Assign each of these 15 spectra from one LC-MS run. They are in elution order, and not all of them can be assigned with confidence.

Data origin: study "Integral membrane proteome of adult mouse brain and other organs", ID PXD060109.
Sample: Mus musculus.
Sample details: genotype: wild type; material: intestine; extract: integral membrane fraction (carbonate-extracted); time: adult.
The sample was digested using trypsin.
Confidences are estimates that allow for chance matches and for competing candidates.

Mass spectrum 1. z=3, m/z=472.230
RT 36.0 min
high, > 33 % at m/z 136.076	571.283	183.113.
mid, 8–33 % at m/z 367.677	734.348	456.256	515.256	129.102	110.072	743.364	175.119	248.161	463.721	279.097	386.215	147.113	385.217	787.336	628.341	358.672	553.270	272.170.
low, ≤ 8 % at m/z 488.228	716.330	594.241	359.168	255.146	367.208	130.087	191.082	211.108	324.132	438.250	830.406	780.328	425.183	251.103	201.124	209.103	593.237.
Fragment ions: 175.119 y1, 255.146 y2-NH3, 272.170 y2, 386.215 y3, 488.228 b4, 515.256 y4, 628.341 y5, 743.364 y6, 787.336 b7, 830.406 y7
First choice: KGC(pam)QPSDIENPR
How sure: favoured, 70%

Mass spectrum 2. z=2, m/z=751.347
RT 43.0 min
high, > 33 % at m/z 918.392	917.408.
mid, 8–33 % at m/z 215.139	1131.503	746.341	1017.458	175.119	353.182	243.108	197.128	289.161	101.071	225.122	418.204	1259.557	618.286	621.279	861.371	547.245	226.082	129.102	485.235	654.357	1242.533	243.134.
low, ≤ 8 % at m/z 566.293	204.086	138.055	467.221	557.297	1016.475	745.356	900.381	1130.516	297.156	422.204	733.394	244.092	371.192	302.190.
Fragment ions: 101.071 imm(Q), 175.119 y1, 215.139 a2, 225.122 b2-H2O, 243.108 int. QN, 243.134 b2, 244.092 int. DQ, 289.161 y2, 353.182 b3-H2O, 371.192 b3, 418.204 y3, 467.221 b4-H2O, 485.235 b4, 547.245 y4, 566.293 b5-H2O, 618.286 y5, 621.279 y11-H2O++, 746.341 y6, 861.371 y7, 900.381 y8-H2O, 918.392 y8, 1017.458 y9, 1131.503 y10, 1242.533 y11-NH3, 1259.557 y11
First choice: EIQNVGDQAQ(deam)ENR
How sure: secure, 98%

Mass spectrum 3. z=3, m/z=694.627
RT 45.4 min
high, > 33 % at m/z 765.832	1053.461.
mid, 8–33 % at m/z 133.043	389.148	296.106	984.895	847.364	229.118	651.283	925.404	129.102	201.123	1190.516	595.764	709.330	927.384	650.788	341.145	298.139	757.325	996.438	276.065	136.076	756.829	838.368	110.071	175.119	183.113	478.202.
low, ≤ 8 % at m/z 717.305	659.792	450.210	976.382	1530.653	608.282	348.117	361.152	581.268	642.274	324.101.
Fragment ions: 110.071 imm(H), 133.043 imm(C(cam)), 136.076 imm(Y), 175.119 y1, 201.123 a2, 229.118 b2, 276.065 int. DC(cam), 296.106 int. C(cam)Y-CO, 324.101 int. C(cam)Y, 341.145 int. PDQ, 361.152 a3, 389.148 b3, 478.202 int. PDQH, 595.764 y11++, 608.282 y5, 650.788 y12-H2O++, 651.283 y12-NH3++, 659.792 y12++, 709.330 y6, 717.305 y13++, 756.829 y14-H2O++, 757.325 y14-NH3++, 765.832 y14++, 838.368 y7, 847.364 y15++, 925.404 y8, 927.384 y16++, 976.382 y17-NH3++, 984.895 y17++, 996.438 y9, 1053.461 y10, 1190.516 y11, 1530.653 y14
First choice: IDC(cam)YPDQHGASETSC(pam)TAR
How sure: uncertain, 55%

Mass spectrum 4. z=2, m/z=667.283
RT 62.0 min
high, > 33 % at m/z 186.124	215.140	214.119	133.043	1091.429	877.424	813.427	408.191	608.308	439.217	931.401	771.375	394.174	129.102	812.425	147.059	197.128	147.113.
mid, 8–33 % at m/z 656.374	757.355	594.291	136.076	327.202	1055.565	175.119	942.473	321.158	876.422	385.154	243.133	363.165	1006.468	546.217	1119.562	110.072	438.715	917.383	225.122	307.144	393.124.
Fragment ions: 129.102 y1-H2O, 133.043 imm(C(cam)), 136.076 imm(Y), 147.113 y1, 215.140 a2, 225.122 b2-H2O, 243.133 b2, 321.158 y2, 385.154 b3-H2O, 408.191 y3, 546.217 y8++, 608.308 y5, 771.375 y6, 931.401 y7, 1091.429 y8
First choice: EIC(cam)C(cam)YSISC(pam)K
How sure: probable, 90%

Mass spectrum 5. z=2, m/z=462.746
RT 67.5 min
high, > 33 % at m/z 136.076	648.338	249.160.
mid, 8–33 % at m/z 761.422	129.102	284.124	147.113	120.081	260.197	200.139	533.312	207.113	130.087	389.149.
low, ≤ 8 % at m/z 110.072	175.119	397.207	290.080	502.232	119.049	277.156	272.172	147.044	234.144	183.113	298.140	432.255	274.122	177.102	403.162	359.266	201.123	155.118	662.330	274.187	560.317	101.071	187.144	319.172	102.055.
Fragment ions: 129.102 y1-H2O, 130.087 y1-NH3, 136.076 imm(Y), 147.113 y1, 249.160 a2, 260.197 y2, 274.122 int. C(pam)V, 277.156 b2, 290.080 int. DC(pam), 359.266 y3, 389.149 int. DC(pam)V, 403.162 int. LDC(pam), 502.232 int. LDC(pam)V, 533.312 y4, 648.338 y5, 761.422 y6
First choice: YLDC(pam)VIK
How sure: probable, 90%

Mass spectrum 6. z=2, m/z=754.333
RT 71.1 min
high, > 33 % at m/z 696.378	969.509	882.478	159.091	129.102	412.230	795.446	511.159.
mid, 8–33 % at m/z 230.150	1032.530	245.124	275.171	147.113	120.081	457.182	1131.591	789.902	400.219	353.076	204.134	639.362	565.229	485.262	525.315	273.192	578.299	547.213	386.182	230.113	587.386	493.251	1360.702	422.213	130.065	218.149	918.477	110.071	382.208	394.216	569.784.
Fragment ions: 110.071 imm(H), 129.102 y1-H2O, 147.113 y1, 159.091 imm(W), 204.134 y2, 275.171 y3, 353.076 b4, 412.230 y4, 422.213 int. GNIH, 485.262 y10++, 525.315 y5, 569.784 y11-NH3++, 578.299 y11++, 639.362 y6, 696.378 y7, 795.446 y8, 882.478 y9, 969.509 y10
First choice: GSGC(triox)WSSVGNIHAGK
How sure: probable, 85%

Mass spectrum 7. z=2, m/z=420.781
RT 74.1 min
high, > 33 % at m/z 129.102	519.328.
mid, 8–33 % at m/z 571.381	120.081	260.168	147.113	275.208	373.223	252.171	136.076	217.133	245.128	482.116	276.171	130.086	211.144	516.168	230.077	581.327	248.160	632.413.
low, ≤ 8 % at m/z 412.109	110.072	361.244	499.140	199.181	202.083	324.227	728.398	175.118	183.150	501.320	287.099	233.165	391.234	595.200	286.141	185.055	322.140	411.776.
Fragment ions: 129.102 y1-H2O, 130.086 y1-NH3, 147.113 y1, 248.160 y2, 252.171 b2-H2O, 361.244 y3, 411.776 precursor-H2O++, 571.381 y5
First choice: (fo)-LKPILTK
How sure: probable, 85%

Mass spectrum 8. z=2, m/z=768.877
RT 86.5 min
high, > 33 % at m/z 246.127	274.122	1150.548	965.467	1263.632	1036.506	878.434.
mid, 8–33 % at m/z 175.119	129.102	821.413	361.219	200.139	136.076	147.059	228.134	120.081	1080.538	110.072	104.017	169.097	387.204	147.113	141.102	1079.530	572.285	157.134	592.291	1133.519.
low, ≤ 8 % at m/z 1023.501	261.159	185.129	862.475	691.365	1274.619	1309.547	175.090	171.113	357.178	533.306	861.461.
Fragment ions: 120.081 imm(F), 147.059 a1, 175.119 y1, 200.139 int. IN-CO, 228.134 int. IN, 246.127 a2, 274.122 b2, 361.219 y3, 387.204 b3, 572.285 b5, 821.413 y7, 878.434 y8, 965.467 y9, 1036.506 y10, 1133.519 y11-NH3, 1150.548 y11, 1263.632 y12
First choice: C(pam)VINASGPFTDSVR
How sure: favoured, 70%

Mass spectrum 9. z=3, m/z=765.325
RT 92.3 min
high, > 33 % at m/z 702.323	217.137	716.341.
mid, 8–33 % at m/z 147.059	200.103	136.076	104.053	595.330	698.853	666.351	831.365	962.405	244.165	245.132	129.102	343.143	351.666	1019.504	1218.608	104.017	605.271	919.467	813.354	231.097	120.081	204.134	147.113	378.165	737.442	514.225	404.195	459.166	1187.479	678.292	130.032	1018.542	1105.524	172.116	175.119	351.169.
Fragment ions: -
First choice: no reliable match

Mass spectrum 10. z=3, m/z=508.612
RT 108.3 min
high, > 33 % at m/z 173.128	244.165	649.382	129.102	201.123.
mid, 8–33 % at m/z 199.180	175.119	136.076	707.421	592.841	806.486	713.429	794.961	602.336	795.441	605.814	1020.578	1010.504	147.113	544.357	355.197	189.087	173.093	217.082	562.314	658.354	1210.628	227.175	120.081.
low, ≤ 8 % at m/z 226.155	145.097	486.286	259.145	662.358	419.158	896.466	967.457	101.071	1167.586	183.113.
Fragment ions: 129.102 y1-H2O, 147.113 y1, 173.128 a2, 183.113 b2-H2O, 201.123 b2, 226.155 y2-H2O, 244.165 y2, 355.197 y3-H2O, 605.814 y10++, 658.354 y5, 662.358 y11++, 896.466 y7, 1010.504 y8, 1210.628 y10
First choice: ISLSLNTHWVEPK
How sure: secure, 99%

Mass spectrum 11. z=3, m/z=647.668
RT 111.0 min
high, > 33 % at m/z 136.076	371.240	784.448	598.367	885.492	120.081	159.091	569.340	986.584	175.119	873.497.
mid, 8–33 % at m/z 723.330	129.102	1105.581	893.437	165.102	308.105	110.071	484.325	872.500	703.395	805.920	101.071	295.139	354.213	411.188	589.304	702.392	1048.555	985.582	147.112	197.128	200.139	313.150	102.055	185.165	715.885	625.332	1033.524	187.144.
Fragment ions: 101.071 imm(Q), 102.055 imm(E), 136.076 imm(Y), 159.091 imm(W), 175.119 y1, 197.128 int. PV, 295.139 b3-H2O, 313.150 b3, 354.213 y3-NH3, 371.240 y3, 411.188 int. PPSE, 484.325 y4, 598.367 y5, 723.330 b7, 784.448 y6, 805.920 y14-H2O++, 885.492 y7, 893.437 b9, 1048.555 y8, 1105.581 y9
First choice: PSQPPSELGYTWNIPVR
How sure: secure, 99%

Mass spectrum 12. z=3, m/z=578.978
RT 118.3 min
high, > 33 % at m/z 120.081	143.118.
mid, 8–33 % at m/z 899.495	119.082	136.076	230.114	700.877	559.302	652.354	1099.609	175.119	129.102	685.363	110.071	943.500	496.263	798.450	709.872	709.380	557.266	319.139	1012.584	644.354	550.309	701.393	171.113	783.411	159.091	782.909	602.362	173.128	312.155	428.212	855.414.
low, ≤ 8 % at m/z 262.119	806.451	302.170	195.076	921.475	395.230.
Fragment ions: 120.081 imm(F), 143.118 a2, 171.113 b2, 175.119 y1, 262.119 int. FN, 302.170 int. SIT, 319.139 int. FNG, 550.309 y10++, 557.266 y5, 652.354 y12++, 685.363 y6, 709.380 y13++, 782.909 y14++, 783.411 y14++ iso1, 798.450 y7, 899.495 y8, 1012.584 y9, 1099.609 y10
First choice: GIFNGFSITLKED(-h2o)GVR
How sure: favoured, 70%
Other contenders: GIFNGFSITLKE(-h2o)DGVR (outside chance, 20%)

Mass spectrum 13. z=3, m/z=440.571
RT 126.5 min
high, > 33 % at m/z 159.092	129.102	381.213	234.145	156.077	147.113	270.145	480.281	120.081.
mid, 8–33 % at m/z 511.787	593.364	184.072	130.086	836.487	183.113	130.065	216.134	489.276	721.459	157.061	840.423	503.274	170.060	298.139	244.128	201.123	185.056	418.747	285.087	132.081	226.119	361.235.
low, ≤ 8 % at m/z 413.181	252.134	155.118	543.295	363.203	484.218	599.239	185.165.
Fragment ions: 120.081 imm(F), 129.102 y1-H2O, 130.086 y1-NH3, 147.113 y1, 157.061 a2, 159.092 imm(W), 183.113 int. SL-H2O, 185.056 b2, 201.123 int. SL, 216.134 y2-H2O, 234.145 y2, 244.128 int. DK, 270.145 a3, 298.139 b3, 361.235 y6++, 363.203 y3-H2O, 381.213 y3, 418.747 y7++, 480.281 y4, 484.218 b4, 503.274 y8-NH3++, 511.787 y8++, 543.295 int. LWDK, 593.364 y5, 599.239 b5, 721.459 y6, 836.487 y7, 840.423 b7
First choice: D(-h2o)SLWDKLVFSK
How sure: uncertain, 60%
Other contenders: DS(-h2o)LWDKLVFSK (outside chance, 25%)

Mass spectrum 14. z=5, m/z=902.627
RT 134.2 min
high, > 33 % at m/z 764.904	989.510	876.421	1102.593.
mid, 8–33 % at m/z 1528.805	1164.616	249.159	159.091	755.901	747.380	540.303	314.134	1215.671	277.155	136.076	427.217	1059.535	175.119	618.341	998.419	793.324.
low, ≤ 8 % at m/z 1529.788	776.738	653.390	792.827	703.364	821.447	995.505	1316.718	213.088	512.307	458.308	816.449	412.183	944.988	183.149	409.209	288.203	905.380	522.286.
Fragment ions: 136.076 imm(Y), 159.091 imm(W), 175.119 y1, 412.183 int. PQEG, 776.738 y19+++, 792.827 b15++, 793.324 b15++ iso1, 905.380 b17++, 944.988 y15++, 995.505 y16++, 998.419 b19++, 1059.535 y17++, 1164.616 y19++
First choice: ED(me)AGHYQC(cam)GAHSSGLPQEGWPIQTWQLFVNEESTIPNRR
How sure: outside chance, 20%
Other contenders: E(me)DAGHYQC(cam)GAHSSGLPQEGWPIQTWQLFVNEESTIPNRR (outside chance, 15%)

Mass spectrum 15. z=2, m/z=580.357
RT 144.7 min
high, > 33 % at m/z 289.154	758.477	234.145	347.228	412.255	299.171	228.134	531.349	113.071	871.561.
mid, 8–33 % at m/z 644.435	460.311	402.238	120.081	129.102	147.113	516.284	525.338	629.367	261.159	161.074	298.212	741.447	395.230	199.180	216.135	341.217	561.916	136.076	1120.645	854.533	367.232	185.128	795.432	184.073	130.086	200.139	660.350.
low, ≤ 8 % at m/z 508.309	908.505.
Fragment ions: 120.081 imm(F), 129.102 y1-H2O, 130.086 y1-NH3, 147.113 y1, 185.128 int. LA, 200.139 int. LN-CO, 216.135 y2-H2O, 228.134 int. LN, 234.145 y2, 261.159 a2, 289.154 b2, 298.212 int. LAI, 299.171 int. NLA, 341.217 int. LLN, 347.228 y3, 402.238 b3, 412.255 int. LNLA, 460.311 y4, 516.284 b4, 531.349 y5, 629.367 b5, 644.435 y6, 741.447 y7-NH3, 758.477 y7, 854.533 y8-NH3, 871.561 y8
First choice: (fo)-FLLNLAIISK
How sure: probable, 85%